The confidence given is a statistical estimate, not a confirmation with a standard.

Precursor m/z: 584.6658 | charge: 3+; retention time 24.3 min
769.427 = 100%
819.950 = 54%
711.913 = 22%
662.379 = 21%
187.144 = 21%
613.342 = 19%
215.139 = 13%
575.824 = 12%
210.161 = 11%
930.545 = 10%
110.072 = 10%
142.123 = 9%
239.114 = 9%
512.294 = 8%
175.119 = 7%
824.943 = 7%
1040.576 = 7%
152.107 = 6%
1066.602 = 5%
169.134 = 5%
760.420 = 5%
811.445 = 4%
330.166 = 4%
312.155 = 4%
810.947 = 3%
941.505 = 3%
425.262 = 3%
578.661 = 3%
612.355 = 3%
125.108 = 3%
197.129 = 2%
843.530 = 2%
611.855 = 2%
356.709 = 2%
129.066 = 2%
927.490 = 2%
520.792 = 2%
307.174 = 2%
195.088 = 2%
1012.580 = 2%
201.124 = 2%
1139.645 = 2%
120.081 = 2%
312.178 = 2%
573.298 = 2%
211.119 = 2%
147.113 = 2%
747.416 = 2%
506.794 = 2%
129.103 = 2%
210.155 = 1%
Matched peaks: 175.119 = y1 +R | 312.178 = y2 +H | 425.262 = y3 +L | 512.294 = y4 +S | 613.342 = y5 +T | 307.174 = y5++ | 356.709 = y6++ +V | 1066.602 = y10 | 611.855 = y11++ +R | 662.379 = y12++ +T | 711.913 = y13++ +V | 769.427 = y14++ +N[+0.9840] | 819.950 = y15++ +T | 215.139 = b2 +LT | 330.166 = b3 +N[+0.9840] | 941.505 = b9 | 1040.576 = b10 +V | 520.792 = b10++ | 1139.645 = b11 +V | 760.420 = y14-H2O++ | 810.947 = y15-H2O++ | 811.445 = y15-NH3++ | 197.129 = b2-H2O | 312.155 = b3-H2O | 187.144 = a2 | 1012.580 = a10 | 578.661 = precursor-H2O+++ | 201.124 = internal VT | 110.072 = imm(H) | 612.355 = y11++ iso1
Suggested sequence: LTN[+0.9840]VTRPTGVVTSLHR - 0.99
Modified residues: deamidation on N3; Elemental formula: C75H130N24O24; Error: +3.8 ppm; Intensity explained: 78%; Cleavages seen: 13 of 15; Precursor neutral mass: 1750.976 Da; Residues the ladder does not order: P7-G9

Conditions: Sample: Homo sapiens. Conditions of this sample: strain: U2OS; material: cells; method: Q Exactive HF; fraction: F6. Protein cleavage by trypsin. The peptide ions were fragmented by HCD.